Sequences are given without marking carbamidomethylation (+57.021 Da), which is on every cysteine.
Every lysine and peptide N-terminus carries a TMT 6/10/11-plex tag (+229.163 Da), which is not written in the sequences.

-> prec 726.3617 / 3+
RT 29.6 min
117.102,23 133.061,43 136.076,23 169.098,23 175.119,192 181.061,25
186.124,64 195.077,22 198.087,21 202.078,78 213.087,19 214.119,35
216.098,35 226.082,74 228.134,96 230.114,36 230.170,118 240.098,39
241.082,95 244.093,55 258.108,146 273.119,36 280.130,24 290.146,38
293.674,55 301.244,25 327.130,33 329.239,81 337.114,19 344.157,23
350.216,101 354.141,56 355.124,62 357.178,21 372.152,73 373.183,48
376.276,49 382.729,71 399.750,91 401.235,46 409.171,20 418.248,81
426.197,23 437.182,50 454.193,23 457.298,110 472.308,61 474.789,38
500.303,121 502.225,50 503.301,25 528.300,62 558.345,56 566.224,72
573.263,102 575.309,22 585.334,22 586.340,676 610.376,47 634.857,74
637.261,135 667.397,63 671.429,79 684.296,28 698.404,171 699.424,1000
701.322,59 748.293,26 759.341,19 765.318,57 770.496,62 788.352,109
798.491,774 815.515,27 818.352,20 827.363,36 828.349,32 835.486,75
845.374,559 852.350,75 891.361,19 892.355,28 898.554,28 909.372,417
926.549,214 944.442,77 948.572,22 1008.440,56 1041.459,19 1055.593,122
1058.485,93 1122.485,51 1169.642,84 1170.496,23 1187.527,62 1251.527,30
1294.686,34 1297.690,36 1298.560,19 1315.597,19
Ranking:
1. VQELVQENVGSQAEM(ox)DR (99%)
Bond coverage: 16 of 16; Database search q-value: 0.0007; Neutral mass: 2176.063 Da
Assignments: 175.119 y1, 186.124 internal NV-CO, 198.087 internal SQ-H2O, 214.119 internal NV, 216.098 internal SQ, 226.082 internal EN-H2O, 228.134 internal VQ, 230.114 internal QE-CO, 230.170 whole tag, 240.098 internal QE-H2O, 244.093 internal EN, 258.108 internal QE, 273.119 y2-NH3, 290.146 y2, 301.244 a1, 329.239 b1, 344.157 internal GSQA, 354.141 internal QEN-H2O, 357.178 internal VQE, 372.152 internal QEN, 373.183 y3-CH4SO, 437.182 y3, 457.298 b2, 502.225 y4-CH4SO, 558.345 a3, 566.224 y4, 573.263 y5-CH4SO, 586.340 b3, 637.261 y5, 671.429 a4, 699.424 b4, 701.322 y6-CH4SO, 748.293 y6-NH3, 765.318 y6, 770.496 a5, 788.352 y7-CH4SO, 798.491 b5, 845.374 y8-CH4SO, 852.350 y7, 891.361 y8-H2O, 892.355 y8-NH3, 898.554 a6, 909.372 y8, 926.549 b6, 944.442 y9-CH4SO, 1008.440 y9, 1055.593 b7, 1058.485 y10-CH4SO, 1122.485 y10, 1169.642 b8, 1187.527 y11-CH4SO, 1251.527 y11

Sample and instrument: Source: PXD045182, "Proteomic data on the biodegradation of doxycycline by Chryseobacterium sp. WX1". Organism of origin: Chryseobacterium sp. P567. Sample details: strain: WX1; material: cells; time: 24 h; medium: doxycycline degradation medium. Cleavage enzyme: trypsin. Note that the data were acquired on Orbitrap Exploris 480 with HCD fragmentation.